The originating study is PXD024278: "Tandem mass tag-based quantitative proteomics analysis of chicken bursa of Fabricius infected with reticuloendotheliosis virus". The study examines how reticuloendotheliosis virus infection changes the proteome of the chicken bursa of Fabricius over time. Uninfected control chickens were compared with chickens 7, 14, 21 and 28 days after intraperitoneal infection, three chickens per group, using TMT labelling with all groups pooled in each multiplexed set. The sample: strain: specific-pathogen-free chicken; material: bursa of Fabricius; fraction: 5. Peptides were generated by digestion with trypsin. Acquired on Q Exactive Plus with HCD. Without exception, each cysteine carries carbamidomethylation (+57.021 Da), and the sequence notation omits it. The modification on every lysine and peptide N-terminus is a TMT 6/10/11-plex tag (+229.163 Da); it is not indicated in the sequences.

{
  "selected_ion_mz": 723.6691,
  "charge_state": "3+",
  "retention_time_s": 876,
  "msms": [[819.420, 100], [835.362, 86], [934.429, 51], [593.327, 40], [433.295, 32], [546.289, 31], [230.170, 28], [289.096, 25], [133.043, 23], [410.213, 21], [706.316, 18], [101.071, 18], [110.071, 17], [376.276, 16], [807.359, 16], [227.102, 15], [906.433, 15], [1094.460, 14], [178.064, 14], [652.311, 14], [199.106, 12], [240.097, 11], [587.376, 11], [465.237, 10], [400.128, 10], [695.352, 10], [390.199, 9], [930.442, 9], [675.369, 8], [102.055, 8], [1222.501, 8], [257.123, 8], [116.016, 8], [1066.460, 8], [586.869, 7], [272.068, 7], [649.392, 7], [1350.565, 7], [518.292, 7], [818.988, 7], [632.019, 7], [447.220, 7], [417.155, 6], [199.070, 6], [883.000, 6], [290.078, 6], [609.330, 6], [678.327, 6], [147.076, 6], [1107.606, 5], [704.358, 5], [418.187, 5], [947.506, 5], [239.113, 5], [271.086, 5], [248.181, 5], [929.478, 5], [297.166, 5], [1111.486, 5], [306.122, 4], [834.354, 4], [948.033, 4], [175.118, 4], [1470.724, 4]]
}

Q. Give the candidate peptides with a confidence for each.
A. CGVCEVCQQPECGK - confident, 99%

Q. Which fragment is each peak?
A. 376.28 -> y1 | 433.30 -> y2 | 593.33 -> y3 | 297.17 -> y3²⁺ | 819.42 -> y5 | 410.21 -> y5²⁺ | 390.20 -> b1 | 447.22 -> b2 | 546.29 -> b3 | 706.32 -> b4 | 835.36 -> b5 | 934.43 -> b6 | 1094.46 -> b7 | 1350.57 -> b9 | 704.36 -> y4-H2O | 465.24 -> y6-H2O²⁺ | 518.29 -> a3 | 678.33 -> a4 | 906.43 -> a6 | 1066.46 -> a7 | 199.11 -> int. PE-CO | 227.10 -> int. PE | 257.12 -> int. QQ | 272.07 -> int. CE-H2O | 289.10 -> int. CQ | 290.08 -> int. CE | 417.16 -> int. CQQ | 101.07 -> imm. Q | 102.06 -> imm. E | 133.04 -> imm. C(cam) | 230.17 -> whole tag

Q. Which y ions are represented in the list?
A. y1, y2, y3 and y5.

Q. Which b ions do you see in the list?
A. b1, b2, b3, b4, b5, b6, b7 and b9.

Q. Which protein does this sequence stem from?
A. DNA (cytosine-5)-methyltransferase 1 (DNMT1, Q92072), residues 565 to 578.